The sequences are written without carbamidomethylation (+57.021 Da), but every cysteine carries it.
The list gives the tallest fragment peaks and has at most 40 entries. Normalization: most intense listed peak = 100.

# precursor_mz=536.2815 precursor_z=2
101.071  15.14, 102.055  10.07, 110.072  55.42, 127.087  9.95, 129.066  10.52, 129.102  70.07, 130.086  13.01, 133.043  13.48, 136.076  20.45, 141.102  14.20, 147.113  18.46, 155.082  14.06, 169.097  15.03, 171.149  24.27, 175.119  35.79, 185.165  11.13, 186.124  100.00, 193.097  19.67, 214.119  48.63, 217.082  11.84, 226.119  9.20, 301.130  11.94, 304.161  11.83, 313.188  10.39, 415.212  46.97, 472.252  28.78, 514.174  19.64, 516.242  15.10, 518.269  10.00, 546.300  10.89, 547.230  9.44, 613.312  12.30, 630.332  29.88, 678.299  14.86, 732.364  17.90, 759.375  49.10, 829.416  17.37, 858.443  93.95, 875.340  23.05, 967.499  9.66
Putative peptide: NVVENQAAAR
Certainty: 90%
Chemical formula: C43H74N16O16; Error: +1.5 ppm; Intensity explained: 41%; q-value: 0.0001; From protein: Next to BRCA1 gene 1 protein (Nbr1, P97432); Position in protein: 97-106; Taxon: Mus musculus; Measured neutral mass: 1070.548 Da; Order not shown by the fragments: N1-V2, N5-A9
Ion assignments: 101.071 -> Q immonium, 102.055 -> E immonium, 175.119 -> y1, 186.124 -> a2, 214.119 -> b2, 313.188 -> b3, 613.312 -> y6-NH3, 630.332 -> y6, 759.375 -> y7, 858.443 -> y8

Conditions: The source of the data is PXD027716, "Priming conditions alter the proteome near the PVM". Organism of origin: Mus musculus. Conditions of this sample: strain: T. gondii ME49 expressing GFP and luciferase; material: bone marrow-derived dendritic cells; treatment: Toxoplasma gondii infection; time: 2 h post-infection. The digesting enzyme was trypsin. How were the spectra acquired? On Q Exactive HF, using HCD.